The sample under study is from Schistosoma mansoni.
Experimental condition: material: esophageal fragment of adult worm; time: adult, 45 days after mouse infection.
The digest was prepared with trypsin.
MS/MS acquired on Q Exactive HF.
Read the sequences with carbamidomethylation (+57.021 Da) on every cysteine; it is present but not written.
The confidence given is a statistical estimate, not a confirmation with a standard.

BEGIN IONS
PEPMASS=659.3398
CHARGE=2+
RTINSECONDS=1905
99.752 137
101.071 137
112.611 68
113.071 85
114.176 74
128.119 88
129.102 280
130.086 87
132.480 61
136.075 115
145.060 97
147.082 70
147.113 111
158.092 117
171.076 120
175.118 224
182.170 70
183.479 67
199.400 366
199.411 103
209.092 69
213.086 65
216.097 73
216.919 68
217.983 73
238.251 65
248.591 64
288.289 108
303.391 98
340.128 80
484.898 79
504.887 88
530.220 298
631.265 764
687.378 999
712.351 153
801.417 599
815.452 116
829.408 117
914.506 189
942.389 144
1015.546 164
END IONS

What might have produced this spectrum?
SGASTLNPTINSR, 99%

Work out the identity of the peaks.
mz,ion
145.060,b2
158.092,y1-NH3
175.118,y1
216.097,b3
687.378,y6
801.417,y7
829.408,b9
914.506,y8
1015.546,y9

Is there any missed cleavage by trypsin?
No site was missed.

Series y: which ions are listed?
y1, y6, y7, y8 and y9.

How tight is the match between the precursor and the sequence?
The m/z should be 659.3415 in theory, so the error is -2.6 ppm.

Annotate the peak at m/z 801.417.
The ion y7 gives the peak at m/z 801.417; it corresponds to the last 7 residues (NPTINSR), charge 1+.